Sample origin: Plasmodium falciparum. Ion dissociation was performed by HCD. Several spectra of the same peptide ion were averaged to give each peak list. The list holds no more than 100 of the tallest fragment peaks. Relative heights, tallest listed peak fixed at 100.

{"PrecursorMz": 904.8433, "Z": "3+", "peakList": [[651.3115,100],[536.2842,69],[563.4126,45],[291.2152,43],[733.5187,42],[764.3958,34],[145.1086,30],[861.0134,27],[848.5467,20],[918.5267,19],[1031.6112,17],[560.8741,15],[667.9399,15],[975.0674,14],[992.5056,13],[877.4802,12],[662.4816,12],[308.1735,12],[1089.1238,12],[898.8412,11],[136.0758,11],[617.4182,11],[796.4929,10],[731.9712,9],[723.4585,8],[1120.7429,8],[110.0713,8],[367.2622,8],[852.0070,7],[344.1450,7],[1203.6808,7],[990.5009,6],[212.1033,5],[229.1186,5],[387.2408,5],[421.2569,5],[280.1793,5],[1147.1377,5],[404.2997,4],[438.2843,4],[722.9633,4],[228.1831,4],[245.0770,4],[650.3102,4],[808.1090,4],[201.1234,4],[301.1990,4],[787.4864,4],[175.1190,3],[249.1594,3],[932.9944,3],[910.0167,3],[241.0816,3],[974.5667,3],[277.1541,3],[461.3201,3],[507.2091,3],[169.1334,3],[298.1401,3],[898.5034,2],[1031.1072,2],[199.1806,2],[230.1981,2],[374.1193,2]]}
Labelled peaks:
y1 291.2152
y2 563.4126
y3 662.4816
y4 733.5187
y4^2 367.2622
y5 848.5467
y6 1120.7429
y6^2 560.8741
y7^2 617.4182
y8^2 667.9399
y9^2 731.9712
y10^2 796.4929
y11^2 861.0134
y12^2 918.5267
y13^2 975.0674
y14^2 1031.6112
y15^2 1089.1238
b1 308.1735
b2 421.2569
b3 536.2842
b4 651.3115
b5 764.3958
b6 877.4802
b7 992.5056
b13^2 932.9944
b14^2 990.5009
y9-H2O^2 722.9633
y9-NH3^2 723.4585
y10-H2O^2 787.4864
y11-H2O^2 852.0070
y12-NH3^2 910.0167
a1 280.1793
prec-H2O^3 898.8412
int(LD-CO) 201.1234
int(LD) 229.1186
int(DE) 245.0770
int(LDD) 344.1450
int(DEE) 374.1193
immonium Y 136.0758
tag ion 145.1086
Leading candidate: (itraq4)-YLDDLIDEEQTIK(itraq4)DAVK(itraq4)K(itraq4) [confident, 99%]
Molecular formula: C110[13C]12H202N26[15N]4O38; Calculated monoisotopic mass: 2711.5080 Da